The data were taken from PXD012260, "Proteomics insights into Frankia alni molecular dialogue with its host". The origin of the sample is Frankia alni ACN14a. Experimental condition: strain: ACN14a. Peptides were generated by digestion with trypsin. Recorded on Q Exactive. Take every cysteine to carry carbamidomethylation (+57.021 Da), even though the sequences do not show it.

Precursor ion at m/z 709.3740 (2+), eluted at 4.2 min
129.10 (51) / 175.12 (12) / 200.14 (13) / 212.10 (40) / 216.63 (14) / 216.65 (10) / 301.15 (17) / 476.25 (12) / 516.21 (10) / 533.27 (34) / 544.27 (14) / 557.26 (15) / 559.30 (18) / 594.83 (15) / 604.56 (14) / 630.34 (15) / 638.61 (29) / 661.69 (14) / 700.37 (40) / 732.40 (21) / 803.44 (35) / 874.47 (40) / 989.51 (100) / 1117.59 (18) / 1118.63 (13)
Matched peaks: y1 at 175.12; int AK at 200.14; b3-H2O at 212.10; b4 at 301.15; y4 at 476.25; y5 at 533.27; b6 at 544.27; y11 2+ at 559.30; y12 2+ at 594.83; y13 2+ at 630.34; precursor-H2O 2+ at 700.37; y7 at 732.40; y8 at 803.44; y9 at 874.47; y10 at 989.51; y11 at 1117.59
Assignment: GTAAKDAAAKGETAR [0.99]
Molecular formula: C57H100N20O22
Backbone bonds with an ion: 10 of 14
From protein: Non-homologous end joining protein Ku (ku, Q0RCZ8)
Protein positions: 336-350
Protein's organism: Frankia alni
Precursor neutral mass: 1416.733 Da